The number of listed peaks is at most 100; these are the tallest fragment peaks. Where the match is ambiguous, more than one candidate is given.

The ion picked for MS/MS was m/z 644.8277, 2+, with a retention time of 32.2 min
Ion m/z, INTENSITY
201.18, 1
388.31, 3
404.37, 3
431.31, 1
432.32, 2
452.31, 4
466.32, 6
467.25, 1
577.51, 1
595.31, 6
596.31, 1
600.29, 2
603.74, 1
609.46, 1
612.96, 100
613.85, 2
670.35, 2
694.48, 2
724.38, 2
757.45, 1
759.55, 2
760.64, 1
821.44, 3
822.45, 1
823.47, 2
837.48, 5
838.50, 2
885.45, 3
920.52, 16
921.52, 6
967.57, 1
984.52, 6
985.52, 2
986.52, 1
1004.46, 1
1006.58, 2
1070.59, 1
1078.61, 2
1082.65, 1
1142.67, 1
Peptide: [iTRAQ8plex]-M[Oxidation]LEEGSFR (90%)
Molecular formula: C48[13C]7H89N14[15N]O18S | Calculated mass: 1287.6436 Da | Share of listed intensity explained: 15% | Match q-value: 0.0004 | Observed mass: 1287.641 Da | Order not shown by the fragments: G5-S6, F7-R8
Identified fragments: 466.32 [y4] | 595.31 [y5] | 837.48 [y7] | 452.31 [b1] | 724.38 [y6] | 838.50 [y7 isotope] | 823.47 [b4] | 967.57 [b6] | 467.25 [y4 isotope] | 596.31 [y5 isotope]

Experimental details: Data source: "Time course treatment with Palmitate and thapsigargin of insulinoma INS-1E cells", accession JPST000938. Sample: Rattus rattus. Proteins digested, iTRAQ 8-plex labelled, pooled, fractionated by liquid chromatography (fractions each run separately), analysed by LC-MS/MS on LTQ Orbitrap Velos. Experimental condition: material: INS-1E insulinoma cells; strain: INS-1E. For digestion, trypsin was used. Recorded with CID fragmentation (instrument: LTQ Orbitrap Velos). Expect fragment mass errors of up to 0.5 m/z.